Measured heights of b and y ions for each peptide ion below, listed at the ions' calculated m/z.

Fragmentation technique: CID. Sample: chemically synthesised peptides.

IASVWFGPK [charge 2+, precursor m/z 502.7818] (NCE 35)
147.11, 1 "y1"
185.13, 20 "b2"
244.17, 2 "y2"
272.16, 4 "b3"
301.19, 5 "y3"
371.23, 3 "b4"
410.72, 6 "y7 2+"
446.24, 2 "y8 2+"
448.26, 5 "y4"
557.31, 2 "b5"
634.33, 24 "y5"
704.38, 2 "b6"
733.40, 9 "y6"
761.40, 1 "b7"
820.44, 100 "y7"
858.45, 1 "b8"
891.47, 10 "y8"

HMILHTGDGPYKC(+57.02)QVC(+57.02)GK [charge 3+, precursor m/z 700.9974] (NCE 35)
204.13, 1 "y2"
232.12, 1 "y4 2+"
248.14, 1 "b4 2+"
269.11, 14 "b2"
296.15, 1 "y5 2+"
316.67, 1 "b5 2+"
364.16, 17 "y3"
367.19, 1 "b6 2+"
376.16, 1 "y6 2+"
382.19, 7 "b3"
440.21, 9 "y7 2+"
453.22, 5 "b8 2+"
463.23, 3 "y4"
495.27, 7 "b4"
530.26, 4 "b10 2+"
570.27, 4 "y9 2+"
591.29, 4 "y5"
598.78, 69 "y10 2+"
611.79, 4 "b11 2+"
632.33, 6 "b5"
656.29, 7 "y11 2+"
733.38, 1 "b6"
735.33, 14 "y13 2+"
751.32, 11 "y6"
755.85, 1 "b13 2+"
790.40, 1 "b7"
803.86, 25 "y14 2+"
819.88, 4 "b14 2+"
860.40, 37 "y15 2+"
869.41, 8 "b15 2+"
879.42, 4 "y7"
905.43, 35 "b8"
916.94, 100 "y16 2+"
949.43, 7 "b16 2+"
962.45, 3 "b9"
977.94, 2 "b17 2+"
982.46, 41 "y17 2+"
1042.48, 2 "y8"
1059.50, 1 "b10"
1139.53, 2 "y9"
1196.56, 11 "y10"
1222.57, 1 "b11"
1311.58, 1 "y11"
1350.66, 1 "b12"
1368.60, 1 "y12"
1469.65, 2 "y13"
1606.71, 1 "y14"

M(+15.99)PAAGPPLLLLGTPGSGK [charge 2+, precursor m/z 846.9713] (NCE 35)
245.10, 4 "b2"
291.17, 2 "y3"
316.13, 8 "b3"
348.19, 1 "y4"
387.17, 17 "b4"
415.24, 1 "y9 2+"
444.19, 16 "b5"
445.24, 40 "y5"
528.33, 2 "y11 2+"
541.24, 2 "b6"
546.29, 10 "y6"
603.31, 38 "y7"
625.38, 18 "y13 2+"
638.30, 2 "b7"
653.89, 3 "y14 2+"
689.41, 4 "y15 2+"
716.39, 24 "y8"
724.93, 20 "y16 2+"
751.38, 7 "b8"
773.45, 10 "y17 2+"
829.48, 47 "y9"
864.46, 7 "b9"
942.56, 16 "y10"
977.55, 11 "b10"
1055.65, 4 "y11"
1090.63, 30 "b11"
1147.65, 8 "b12"
1152.70, 10 "y12"
1248.70, 24 "b13"
1249.75, 99 "y13"
1306.77, 100 "y14"
1345.75, 1 "b14"
1377.81, 49 "y15"
1402.78, 2 "b15"
1448.85, 10 "y16"
1489.81, 1 "b16"
1545.90, 3 "y17"
1546.83, 1 "b17"

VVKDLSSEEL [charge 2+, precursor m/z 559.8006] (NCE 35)
199.14, 21 "b2"
261.14, 13 "y2"
278.18, 1 "b5 2+"
321.69, 1 "b6 2+"
327.24, 6 "b3"
365.21, 1 "b7 2+"
390.19, 6 "y3"
429.73, 5 "b8 2+"
442.27, 6 "b4"
460.73, 2 "y8 2+"
477.22, 23 "y4"
494.25, 100 "b9 2+"
510.27, 4 "y9 2+"
555.35, 1 "b5"
564.25, 2 "y5"
642.38, 33 "b6"
677.34, 4 "y6"
729.41, 13 "b7"
792.36, 23 "y7"
858.46, 39 "b8"
920.46, 99 "y8"
987.50, 40 "b9"
1019.53, 4 "y9"

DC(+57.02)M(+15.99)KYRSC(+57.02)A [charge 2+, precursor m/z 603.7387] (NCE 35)
250.09, 2 "y2"
276.06, 8 "b2"
276.10, 8 "b4 2+"
337.12, 1 "y3"
357.63, 2 "b5 2+"
392.69, 2 "y6 2+"
423.10, 6 "b3"
435.68, 1 "b6 2+"
466.21, 17 "y7 2+"
479.20, 4 "b7 2+"
493.22, 19 "y4"
546.23, 100 "y8 2+"
551.20, 16 "b4"
559.21, 75 "b8 2+"
656.28, 30 "y5"
714.26, 13 "b5"
784.38, 18 "y6"
870.36, 10 "b6"
931.41, 12 "y7"
957.39, 3 "b7"

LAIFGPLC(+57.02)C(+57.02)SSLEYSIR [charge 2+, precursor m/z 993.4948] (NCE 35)
288.20, 1 "y2"
298.21, 1 "b3"
375.24, 8 "y3"
445.28, 2 "b4"
502.30, 2 "b5"
538.30, 13 "y4"
599.36, 3 "b6"
637.78, 1 "y10 2+"
667.34, 13 "y5"
694.32, 1 "y11 2+"
712.44, 4 "b7"
742.85, 29 "y12 2+"
771.36, 27 "y13 2+"
780.43, 6 "y6"
844.89, 100 "y14 2+"
867.46, 9 "y7"
872.47, 7 "b8"
901.43, 42 "y15 2+"
936.95, 4 "y16 2+"
954.49, 12 "y8"
1032.50, 3 "b9"
1114.52, 20 "y9"
1119.53, 3 "b10"
1206.56, 3 "b11"
1274.55, 21 "y10"
1319.65, 4 "b12"
1387.63, 2 "y11"
1448.69, 8 "b13"
1484.69, 34 "y12"
1541.71, 37 "y13"
1611.75, 6 "b14"
1688.78, 5 "y14"
1698.79, 1 "b15"
1801.86, 1 "y15"
1811.87, 1 "b16"

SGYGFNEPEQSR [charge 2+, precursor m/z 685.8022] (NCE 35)
262.15, 5 "y2"
308.12, 3 "b3"
365.15, 3 "b4"
373.18, 1 "y6 2+"
390.21, 4 "y3"
430.20, 1 "y7 2+"
503.73, 1 "y8 2+"
512.21, 9 "b5"
519.25, 2 "y4"
532.24, 3 "y9 2+"
616.30, 100 "y5"
626.26, 4 "b6"
642.29, 2 "y11 2+"
745.35, 26 "y6"
755.30, 21 "b7"
852.35, 1 "b8"
859.39, 41 "y7"
981.39, 2 "b9"
1006.46, 10 "y8"
1063.48, 20 "y9"
1109.45, 4 "b10"
1196.49, 2 "b11"
1226.54, 1 "y10"
1283.57, 1 "y11"

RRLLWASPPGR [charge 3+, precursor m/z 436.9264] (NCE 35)
157.11, 10 "b2 2+"
165.10, 5 "y3 2+"
175.12, 49 "y1"
213.63, 13 "y4 2+"
213.65, 13 "b3 2+"
232.14, 6 "y2"
257.14, 6 "y5 2+"
270.19, 14 "b4 2+"
292.66, 3 "y6 2+"
313.21, 9 "b2"
329.19, 27 "y3"
363.23, 23 "b5 2+"
385.70, 12 "y7 2+"
398.75, 30 "b6 2+"
426.25, 100 "y4"
426.29, 100 "b3"
442.24, 13 "y8 2+"
442.27, 13 "b7 2+"
490.79, 19 "b8 2+"
498.78, 3 "y9 2+"
513.28, 48 "y5"
539.32, 14 "b9 2+"
539.38, 14 "b4"
567.83, 38 "b10 2+"
576.84, 35 "y10 2+"
584.32, 25 "y6"
725.46, 3 "b5"
770.39, 4 "y7"
796.49, 1 "b6"
883.48, 2 "y8"
883.53, 2 "b7"
996.56, 2 "y9"